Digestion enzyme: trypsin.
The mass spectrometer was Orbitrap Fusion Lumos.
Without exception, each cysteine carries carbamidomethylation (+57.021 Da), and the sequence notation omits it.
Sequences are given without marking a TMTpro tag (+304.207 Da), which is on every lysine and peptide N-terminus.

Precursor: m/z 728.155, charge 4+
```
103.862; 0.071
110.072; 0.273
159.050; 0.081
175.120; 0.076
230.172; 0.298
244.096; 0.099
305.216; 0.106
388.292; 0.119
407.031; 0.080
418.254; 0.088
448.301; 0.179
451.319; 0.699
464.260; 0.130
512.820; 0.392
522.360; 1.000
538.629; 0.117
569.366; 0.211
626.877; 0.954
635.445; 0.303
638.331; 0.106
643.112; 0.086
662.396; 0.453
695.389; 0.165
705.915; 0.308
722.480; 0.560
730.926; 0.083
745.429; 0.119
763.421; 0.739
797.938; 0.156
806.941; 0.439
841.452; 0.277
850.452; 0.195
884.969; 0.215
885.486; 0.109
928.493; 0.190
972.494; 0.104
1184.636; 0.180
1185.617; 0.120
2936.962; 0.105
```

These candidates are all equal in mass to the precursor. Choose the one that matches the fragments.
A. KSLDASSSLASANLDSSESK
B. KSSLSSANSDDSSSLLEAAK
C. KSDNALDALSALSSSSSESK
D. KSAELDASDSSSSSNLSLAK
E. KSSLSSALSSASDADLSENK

Candidate D.

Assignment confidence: 99%
Annotated peaks:
522.360 y2
626.877 b6^2+
763.421 b9^2+
451.319 y1
722.480 y4
662.396 b7^2+
806.941 b10^2+
512.820 b4^2+
705.915 b8^2+
635.445 y3
841.452 b11-H2O^2+
884.969 b12-H2O^2+
569.366 b5^2+
850.452 b11^2+
928.493 b13-H2O^2+
448.301 b3^2+
797.938 b10-H2O^2+
1185.617 b18-H2O^2+
305.216 intact tag
972.494 b14-NH3^2+